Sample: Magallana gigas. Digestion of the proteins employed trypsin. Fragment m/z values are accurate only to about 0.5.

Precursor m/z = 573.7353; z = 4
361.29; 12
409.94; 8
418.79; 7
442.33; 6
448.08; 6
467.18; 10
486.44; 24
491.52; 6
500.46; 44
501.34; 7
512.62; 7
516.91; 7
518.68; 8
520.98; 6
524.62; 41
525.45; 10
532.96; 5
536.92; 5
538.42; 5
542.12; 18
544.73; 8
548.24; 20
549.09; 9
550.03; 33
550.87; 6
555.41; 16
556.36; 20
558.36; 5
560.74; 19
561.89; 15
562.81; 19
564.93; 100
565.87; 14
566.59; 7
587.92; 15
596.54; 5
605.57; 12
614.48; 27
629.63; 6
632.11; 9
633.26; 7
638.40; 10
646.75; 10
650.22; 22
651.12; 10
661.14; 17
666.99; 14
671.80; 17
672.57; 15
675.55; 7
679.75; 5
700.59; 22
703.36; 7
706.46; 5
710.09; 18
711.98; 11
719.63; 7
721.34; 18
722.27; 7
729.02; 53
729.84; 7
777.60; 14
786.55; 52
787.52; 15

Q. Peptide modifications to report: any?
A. Yes - oxidation on M2.

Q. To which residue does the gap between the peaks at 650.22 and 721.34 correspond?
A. A difference of 71.12 is observed; it matches alanine (A), residue mass 71.04.

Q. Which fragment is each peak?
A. y14++ 729.02, y7 or y15++ 786.55, y9++ 500.46, y15+++ or b10-H2O++ 524.62, y10++ 550.03, y11++ 614.48, b5 650.22, y13++ 700.59, b6 721.34, y12++ 671.80, b5 isotope 651.12, b6 isotope 722.27

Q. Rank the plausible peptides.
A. EM[+15.9949]EDEADGGDEVVNSDDHKGK
Certainty: near certain

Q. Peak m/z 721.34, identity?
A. The ion observed at m/z 721.34 is b6. It represents the first 6 residues (EMEDEA), charge 1+.

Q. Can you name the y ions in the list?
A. y9, y10, y11, y12, y13 and y14.